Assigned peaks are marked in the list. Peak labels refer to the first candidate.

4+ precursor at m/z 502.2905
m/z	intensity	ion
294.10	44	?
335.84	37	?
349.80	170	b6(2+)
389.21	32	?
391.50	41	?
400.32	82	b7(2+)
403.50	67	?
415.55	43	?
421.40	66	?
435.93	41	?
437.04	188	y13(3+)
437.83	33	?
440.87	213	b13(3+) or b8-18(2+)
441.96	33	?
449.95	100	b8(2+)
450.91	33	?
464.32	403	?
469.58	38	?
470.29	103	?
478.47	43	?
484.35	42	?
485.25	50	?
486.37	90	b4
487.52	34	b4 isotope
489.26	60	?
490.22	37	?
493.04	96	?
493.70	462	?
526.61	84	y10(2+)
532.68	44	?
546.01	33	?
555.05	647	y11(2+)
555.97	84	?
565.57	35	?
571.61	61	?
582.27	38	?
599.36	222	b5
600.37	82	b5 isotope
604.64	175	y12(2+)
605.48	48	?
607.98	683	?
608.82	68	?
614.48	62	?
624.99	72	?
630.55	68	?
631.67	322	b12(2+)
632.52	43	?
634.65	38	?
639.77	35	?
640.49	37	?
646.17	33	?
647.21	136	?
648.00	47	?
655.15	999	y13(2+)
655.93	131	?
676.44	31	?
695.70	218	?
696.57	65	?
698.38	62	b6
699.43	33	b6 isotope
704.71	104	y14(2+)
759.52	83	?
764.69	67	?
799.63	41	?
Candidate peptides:
1) KNDQIVTVGGIHGTIINVK 98%
Modifications: none | Formula: C88H152N26O27 | Calculated mass: 2005.1320 Da | Explained intensity: 47% | Bond coverage: 7 of 18 | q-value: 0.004 | Measured neutral mass: 2005.133 Da | Residues whose order the peaks leave open: K1-Q4, G10-H12, G13-K19

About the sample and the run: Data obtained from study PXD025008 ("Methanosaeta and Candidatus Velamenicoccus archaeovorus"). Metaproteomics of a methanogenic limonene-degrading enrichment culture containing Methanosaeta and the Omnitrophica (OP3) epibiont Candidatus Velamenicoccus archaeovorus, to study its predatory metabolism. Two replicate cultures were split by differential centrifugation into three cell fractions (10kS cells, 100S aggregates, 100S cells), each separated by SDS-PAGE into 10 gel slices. Sample conditions: run type: fraction series; organism: Methanosaeta and Candidatus Velamenicoccus archaeovorus (enrichment culture); material: cells; medium: methanogenic medium with limonene as carbon source; fraction: gel slice 10. Proteins were cut into peptides with trypsin. Instrument: LTQ Orbitrap Velos, CID. The fragment scans are low resolution (about ±0.5 m/z).